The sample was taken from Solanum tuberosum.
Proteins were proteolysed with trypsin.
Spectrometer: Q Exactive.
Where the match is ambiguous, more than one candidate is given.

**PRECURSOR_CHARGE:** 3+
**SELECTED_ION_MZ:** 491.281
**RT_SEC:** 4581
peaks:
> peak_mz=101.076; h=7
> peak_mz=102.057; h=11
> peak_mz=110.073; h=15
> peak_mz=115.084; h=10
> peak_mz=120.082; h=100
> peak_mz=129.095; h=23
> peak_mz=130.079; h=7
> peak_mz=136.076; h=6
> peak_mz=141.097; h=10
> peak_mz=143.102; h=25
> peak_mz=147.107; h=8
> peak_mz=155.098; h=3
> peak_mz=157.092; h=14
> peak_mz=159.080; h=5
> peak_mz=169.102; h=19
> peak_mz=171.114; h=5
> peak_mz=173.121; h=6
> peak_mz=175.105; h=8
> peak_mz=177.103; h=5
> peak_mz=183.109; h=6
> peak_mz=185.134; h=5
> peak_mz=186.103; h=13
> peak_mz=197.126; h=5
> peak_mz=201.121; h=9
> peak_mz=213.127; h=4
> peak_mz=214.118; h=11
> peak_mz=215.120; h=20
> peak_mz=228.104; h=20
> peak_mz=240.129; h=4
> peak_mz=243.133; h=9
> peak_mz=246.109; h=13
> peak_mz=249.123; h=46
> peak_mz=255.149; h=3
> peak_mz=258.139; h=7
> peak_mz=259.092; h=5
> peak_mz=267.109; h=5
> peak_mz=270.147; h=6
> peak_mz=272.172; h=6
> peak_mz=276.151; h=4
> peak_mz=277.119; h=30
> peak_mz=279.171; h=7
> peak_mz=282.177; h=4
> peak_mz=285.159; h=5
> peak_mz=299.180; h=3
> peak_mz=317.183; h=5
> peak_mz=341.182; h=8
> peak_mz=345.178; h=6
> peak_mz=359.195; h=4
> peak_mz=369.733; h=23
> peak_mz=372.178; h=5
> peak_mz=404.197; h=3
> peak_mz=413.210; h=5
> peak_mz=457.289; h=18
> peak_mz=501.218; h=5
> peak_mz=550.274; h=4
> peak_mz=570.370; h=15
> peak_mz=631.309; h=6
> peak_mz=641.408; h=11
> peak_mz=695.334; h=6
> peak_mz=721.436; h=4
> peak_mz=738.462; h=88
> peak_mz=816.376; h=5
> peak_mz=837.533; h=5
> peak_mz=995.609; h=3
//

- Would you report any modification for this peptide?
  No modifications to list.

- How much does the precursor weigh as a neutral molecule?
  Subtract 1.00728 from the m/z and multiply the result by 3: 1470.821 Da.

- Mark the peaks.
  272.172	y2
457.289	y4
570.370	y5
641.408	y6
738.462	y7
369.733	y7++
837.533	y8
995.609	y10
277.119	b2
255.149	y2-NH3
721.436	y7-NH3
249.123	a2
171.114	int. AV
243.133	int. EL
246.109	int. SSA
345.178	int. SSAV
359.195	int. LSSA
102.057	immonium E
120.082	immonium F

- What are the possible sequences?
  FELSSAVPAIGKPR [secure]

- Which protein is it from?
  Outer envelope pore protein 37, chloroplastic (KY290_020457, A0ABQ7UYR9), residues 153 to 166 (not unique: other genes encoding it, 1).

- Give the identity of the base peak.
  m/z 120.082 is due to immonium F, that is, the immonium ion of phenylalanine.

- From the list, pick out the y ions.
  y2, y4, y5, y6, y7, y8 and y10.